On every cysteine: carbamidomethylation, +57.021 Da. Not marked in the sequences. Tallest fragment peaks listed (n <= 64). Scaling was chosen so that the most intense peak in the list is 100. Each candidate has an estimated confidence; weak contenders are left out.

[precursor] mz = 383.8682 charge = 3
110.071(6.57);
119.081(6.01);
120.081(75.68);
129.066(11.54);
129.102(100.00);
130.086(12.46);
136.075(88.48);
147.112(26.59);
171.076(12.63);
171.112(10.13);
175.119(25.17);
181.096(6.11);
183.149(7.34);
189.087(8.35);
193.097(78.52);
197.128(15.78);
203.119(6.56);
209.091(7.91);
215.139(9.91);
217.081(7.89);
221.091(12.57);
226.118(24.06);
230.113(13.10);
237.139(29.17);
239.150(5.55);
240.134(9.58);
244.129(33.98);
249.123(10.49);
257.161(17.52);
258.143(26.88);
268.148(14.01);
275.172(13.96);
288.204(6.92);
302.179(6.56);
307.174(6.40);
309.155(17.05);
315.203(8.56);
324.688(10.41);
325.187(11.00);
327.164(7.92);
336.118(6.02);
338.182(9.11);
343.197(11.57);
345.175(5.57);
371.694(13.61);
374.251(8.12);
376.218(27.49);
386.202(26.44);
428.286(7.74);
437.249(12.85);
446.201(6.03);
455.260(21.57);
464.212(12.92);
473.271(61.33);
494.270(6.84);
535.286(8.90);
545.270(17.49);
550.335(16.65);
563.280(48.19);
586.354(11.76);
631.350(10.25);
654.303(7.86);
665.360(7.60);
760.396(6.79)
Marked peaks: 120.081 = immonium F; 175.119 = y1; 215.139 = a2; 307.174 = y5-H2O++; 371.694 = y6-H2O++; 374.251 = y3; 631.350 = y5; 760.396 = y6
Call: ELFEEQAKR
Estimated probability: 0.90
Modifications: none
Molecular formula: C50H80N14O17
Calculated monoisotopic mass: 1148.5826 Da
Share of listed intensity explained: 13%
Cleavages seen: 4 of 8
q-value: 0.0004
Residues the ladder does not order: E1-F3, E5-Q6, A7-K8

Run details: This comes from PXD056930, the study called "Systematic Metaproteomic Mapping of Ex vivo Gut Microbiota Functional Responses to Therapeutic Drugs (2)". Conditions of this sample: organism: human gut metagenome; material: feces (ex vivo cultured gut microbiota). Digestion of the proteins employed trypsin. Spectra were recorded on Orbitrap Exploris 480 using HCD fragmentation.